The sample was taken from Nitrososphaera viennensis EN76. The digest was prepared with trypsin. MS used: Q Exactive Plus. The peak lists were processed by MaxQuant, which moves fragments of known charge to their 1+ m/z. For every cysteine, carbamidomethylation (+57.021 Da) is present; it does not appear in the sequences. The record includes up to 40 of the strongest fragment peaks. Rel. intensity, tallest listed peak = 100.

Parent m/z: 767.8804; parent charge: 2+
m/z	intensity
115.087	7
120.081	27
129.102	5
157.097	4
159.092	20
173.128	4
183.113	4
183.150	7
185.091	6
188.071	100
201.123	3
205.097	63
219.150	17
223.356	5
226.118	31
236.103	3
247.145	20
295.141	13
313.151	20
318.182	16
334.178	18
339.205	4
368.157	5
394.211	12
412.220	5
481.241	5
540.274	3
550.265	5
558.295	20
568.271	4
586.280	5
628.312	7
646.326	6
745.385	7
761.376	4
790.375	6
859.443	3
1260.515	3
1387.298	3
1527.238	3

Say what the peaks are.
205.097: y1 +W, 318.182: y2 +L, 790.375: y8, 247.145: b2 +VF, 334.178: b3 +S, 646.326: b6 +PQS, 745.385: b7 +V, 859.443: b9 +GG, 628.312: b6-H2O, 219.150: a2, 129.102: int. VG-CO, 157.097: int. VG, 173.128: int. SL-CO, 183.113: int. SL-H2O, 185.091: int. SP, 201.123: int. SL, 226.118: int. PQ, 295.141: int. SPQ-H2O, 313.151: int. SPQ, 412.220: int. PQSV, 120.081: imm F, 159.092: imm W

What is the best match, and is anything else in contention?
{"VFSPQSVGGPSSSLW": "very strong, 99%"}